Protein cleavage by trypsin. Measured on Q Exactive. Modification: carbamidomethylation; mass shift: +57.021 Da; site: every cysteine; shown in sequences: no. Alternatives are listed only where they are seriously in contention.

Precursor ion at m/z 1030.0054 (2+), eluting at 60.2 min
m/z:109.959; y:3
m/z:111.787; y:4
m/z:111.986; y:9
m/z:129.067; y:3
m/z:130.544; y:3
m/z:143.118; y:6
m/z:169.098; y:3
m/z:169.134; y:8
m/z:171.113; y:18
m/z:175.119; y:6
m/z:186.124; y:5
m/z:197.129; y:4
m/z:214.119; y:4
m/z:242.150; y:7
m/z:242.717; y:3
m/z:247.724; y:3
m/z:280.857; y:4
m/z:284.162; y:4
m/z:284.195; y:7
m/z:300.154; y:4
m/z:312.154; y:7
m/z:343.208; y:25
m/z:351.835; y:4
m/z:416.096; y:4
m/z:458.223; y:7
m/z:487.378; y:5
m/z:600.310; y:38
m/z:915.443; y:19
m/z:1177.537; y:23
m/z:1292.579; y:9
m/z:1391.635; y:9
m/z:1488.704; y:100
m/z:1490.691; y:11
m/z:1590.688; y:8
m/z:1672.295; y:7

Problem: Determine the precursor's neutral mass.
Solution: Multiplying (m/z − 1.00728) by 2 gives a neutral mass of 2057.996 Da.

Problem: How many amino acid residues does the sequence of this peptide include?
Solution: 19 amino acid residues.

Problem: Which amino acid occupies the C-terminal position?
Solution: R, that is, arginine.

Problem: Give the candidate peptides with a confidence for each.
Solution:
#1 IGIADTPVDFDSLDQEPAR 99%

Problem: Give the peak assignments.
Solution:
143.118  a2
169.098  int PA
169.134  int PV-CO
171.113  b2
175.119  y1
197.129  int PV
242.150  int GIA
284.195  b3
300.154  int IAD
312.154  int PVD
343.208  y3
600.310  y5
915.443  y8
1177.537  y10
1292.579  y11
1391.635  y12
1488.704  y13

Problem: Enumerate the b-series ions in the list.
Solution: b2 and b3.